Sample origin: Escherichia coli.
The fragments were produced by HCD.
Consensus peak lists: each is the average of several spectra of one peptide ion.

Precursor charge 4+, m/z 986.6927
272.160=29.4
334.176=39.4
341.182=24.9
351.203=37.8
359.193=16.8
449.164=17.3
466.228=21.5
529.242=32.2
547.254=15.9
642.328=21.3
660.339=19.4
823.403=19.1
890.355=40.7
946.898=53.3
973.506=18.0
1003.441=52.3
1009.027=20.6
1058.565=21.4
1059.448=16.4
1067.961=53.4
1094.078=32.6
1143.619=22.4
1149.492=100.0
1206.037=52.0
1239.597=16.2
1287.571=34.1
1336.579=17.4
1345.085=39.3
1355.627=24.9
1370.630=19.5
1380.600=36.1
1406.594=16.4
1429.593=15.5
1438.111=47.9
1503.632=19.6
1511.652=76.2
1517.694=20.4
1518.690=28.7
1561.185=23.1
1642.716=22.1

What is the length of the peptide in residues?
It contains 34 residues.

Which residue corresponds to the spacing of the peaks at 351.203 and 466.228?
The difference is 115.025, which corresponds to aspartate (D), residue mass 115.027.

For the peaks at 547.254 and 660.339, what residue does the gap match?
It works out to 113.085, which fits leucine or isoleucine (L/I) (residue mass 113.084).

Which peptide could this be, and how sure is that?
SLASMGIYVFDADYLYELLEEDDRDENSSHDFGK
Conf.: 99%

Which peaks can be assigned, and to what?
1149.492	y19(2+)
1511.652	y25(2+)
1067.961	y18(2+)
946.898	y16(2+)
1003.441	y17(2+)
1206.037	y20(2+)
1438.111	y24(2+)
890.355	y15(2+)
334.176	y3-NH3
1345.085	y22(2+)
351.203	y3
1380.600	y23(2+)
1287.571	y21(2+)
529.242	b6-H2O
272.160	b3
341.182	b4-H2O
1561.185	y26(2+)
1642.716	y27(2+)
466.228	y4
642.328	b7-H2O
1370.630	b13
660.339	b7
823.403	b8
1336.579	y22-NH3(2+)
449.164	FDAD internal
359.193	b4
1059.448	y18-NH3(2+)
1406.594	y12
547.254	b6
1429.593	y24-NH3(2+)